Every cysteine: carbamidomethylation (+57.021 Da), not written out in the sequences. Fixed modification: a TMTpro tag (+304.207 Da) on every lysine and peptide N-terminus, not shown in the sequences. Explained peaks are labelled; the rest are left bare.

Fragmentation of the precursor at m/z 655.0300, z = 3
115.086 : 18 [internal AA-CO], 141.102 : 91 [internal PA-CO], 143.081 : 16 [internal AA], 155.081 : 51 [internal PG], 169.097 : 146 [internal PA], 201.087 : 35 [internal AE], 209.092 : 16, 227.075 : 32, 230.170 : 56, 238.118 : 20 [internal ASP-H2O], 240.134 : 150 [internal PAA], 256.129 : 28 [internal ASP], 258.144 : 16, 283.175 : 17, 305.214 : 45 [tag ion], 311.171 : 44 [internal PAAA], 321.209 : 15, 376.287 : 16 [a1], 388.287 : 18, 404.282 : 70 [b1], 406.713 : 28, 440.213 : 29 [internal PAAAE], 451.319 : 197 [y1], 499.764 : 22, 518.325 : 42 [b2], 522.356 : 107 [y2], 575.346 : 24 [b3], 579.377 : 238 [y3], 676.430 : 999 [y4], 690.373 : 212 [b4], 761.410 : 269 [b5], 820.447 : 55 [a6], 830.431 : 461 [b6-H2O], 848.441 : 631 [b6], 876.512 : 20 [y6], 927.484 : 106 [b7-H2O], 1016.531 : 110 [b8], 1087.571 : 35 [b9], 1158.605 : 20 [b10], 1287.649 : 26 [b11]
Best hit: VNGDASPAAAEPGAK (99%)
Calculated monoisotopic mass: 1962.0667 Da; Mass error: +0.7 ppm; Bond coverage: 13 of 14; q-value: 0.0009; Species: Rattus norvegicus

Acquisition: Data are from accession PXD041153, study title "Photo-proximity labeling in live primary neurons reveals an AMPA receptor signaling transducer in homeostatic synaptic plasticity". The sample material stems from Rattus norvegicus. The sample: material: primary neurons. The enzyme used for digestion was trypsin. Tandem mass spectra were obtained on Orbitrap Exploris 480. Fragment peaks have been charge-reduced to 1+ wherever their charge could be determined.